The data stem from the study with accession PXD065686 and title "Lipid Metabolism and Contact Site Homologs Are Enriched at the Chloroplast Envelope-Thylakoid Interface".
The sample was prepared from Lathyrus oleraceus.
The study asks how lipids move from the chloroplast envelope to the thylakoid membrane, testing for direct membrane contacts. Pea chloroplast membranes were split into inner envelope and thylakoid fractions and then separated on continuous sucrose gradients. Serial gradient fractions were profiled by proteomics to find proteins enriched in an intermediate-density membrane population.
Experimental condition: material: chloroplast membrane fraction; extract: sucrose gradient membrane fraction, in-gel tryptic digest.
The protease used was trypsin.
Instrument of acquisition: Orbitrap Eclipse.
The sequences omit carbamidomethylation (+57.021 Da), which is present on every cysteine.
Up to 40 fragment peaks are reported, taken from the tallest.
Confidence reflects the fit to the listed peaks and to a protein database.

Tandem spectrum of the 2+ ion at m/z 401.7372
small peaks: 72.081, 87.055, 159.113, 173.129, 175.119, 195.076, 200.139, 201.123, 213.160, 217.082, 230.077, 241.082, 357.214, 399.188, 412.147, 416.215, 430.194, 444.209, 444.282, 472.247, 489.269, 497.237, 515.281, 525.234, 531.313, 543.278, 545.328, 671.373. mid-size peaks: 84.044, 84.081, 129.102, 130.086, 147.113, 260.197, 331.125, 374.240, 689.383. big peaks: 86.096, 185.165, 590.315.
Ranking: {"IVTDNIK": "probable, 90%", "KEVDALK": "unlikely, 5%"}
The evidence is split between these peptides.
Elemental formula: C35H63N9O12; Theoretical neutral mass: 801.4596 Da; Precursor mass error: +0.3 ppm; Bonds covered: 6 of 6; Observed mass: 801.460 Da
Assigned peaks (top candidate):
m/z 72.081: imm(V)
m/z 84.081: imm(K-NH3)
m/z 86.096: imm(L/I)
m/z 87.055: imm(N)
m/z 129.102: y1-H2O
m/z 130.086: y1-NH3
m/z 147.113: y1
m/z 173.129: VT-CO internal
m/z 185.165: a2
m/z 201.123: VT internal
m/z 213.160: b2
m/z 217.082: TD internal
m/z 230.077: DN internal
m/z 260.197: y2
m/z 331.125: TDN internal
m/z 357.214: y3-NH3
m/z 374.240: y3
m/z 430.194: VTDN internal
m/z 444.209: TDNI internal
m/z 489.269: y4
m/z 515.281: a5
m/z 543.278: b5
m/z 590.315: y5
m/z 671.373: y6-H2O
m/z 689.383: y6